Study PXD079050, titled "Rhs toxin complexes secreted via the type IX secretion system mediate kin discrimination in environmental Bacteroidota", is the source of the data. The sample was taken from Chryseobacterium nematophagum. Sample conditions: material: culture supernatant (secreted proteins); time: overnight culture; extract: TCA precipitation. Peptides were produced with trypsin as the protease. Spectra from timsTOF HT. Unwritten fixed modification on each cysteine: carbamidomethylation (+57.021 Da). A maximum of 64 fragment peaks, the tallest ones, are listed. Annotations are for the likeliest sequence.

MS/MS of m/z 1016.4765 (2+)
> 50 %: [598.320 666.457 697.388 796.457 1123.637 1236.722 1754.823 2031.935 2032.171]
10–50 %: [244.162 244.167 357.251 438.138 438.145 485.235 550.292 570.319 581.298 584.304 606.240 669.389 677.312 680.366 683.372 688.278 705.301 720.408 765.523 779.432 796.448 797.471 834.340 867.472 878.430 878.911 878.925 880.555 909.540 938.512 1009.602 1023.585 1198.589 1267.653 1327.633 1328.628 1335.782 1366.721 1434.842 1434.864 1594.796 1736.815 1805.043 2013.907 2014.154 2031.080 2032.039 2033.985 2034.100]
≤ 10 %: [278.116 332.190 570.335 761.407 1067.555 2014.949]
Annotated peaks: y3 = 332.190; y5 = 550.292; y7 = 720.408; y8 = 867.472; y9 = 938.512; y10 = 1067.555; y11 = 1198.589; y12 = 1327.633; y15 = 1594.796; y16 = 1754.823; b2 = 278.116; b3 = 438.145; b5 = 606.240; b6 = 705.301; b7 = 834.340; y16-18 = 1736.815; b6-17 = 688.278; a6 = 677.312; p = 2031.935; y12+i = 1328.628
Potential peptides:
#1 YNCPAVEMEAFGLFANAK (confident)
PTMs: only the fixed ones
Calculated monoisotopic mass: 2030.9230 Da
Intensity explained: 29%
Protein's organism: Chryseobacterium nematophagum
Order taken from the database: Y1-N2, P4-A5, G12-L13, F14-A15, N16-K18
Probably co-isolated: LNQELVVLNEDVPVLIPK, charge 2, m/z 1016.59; its peaks: y2 = 244.167; y3 = 357.251; b4 = 485.235; b5 = 598.320; y6 = 666.457; b6 = 697.388; y7 = 765.523; b7 = 796.457; y8 = 880.555; b8 = 909.540; b9 = 1023.585; y10 = 1123.637; y11 = 1236.722; b11 = 1267.653; y12 = 1335.782; b12 = 1366.721; y13 = 1434.864; y16 = 1805.043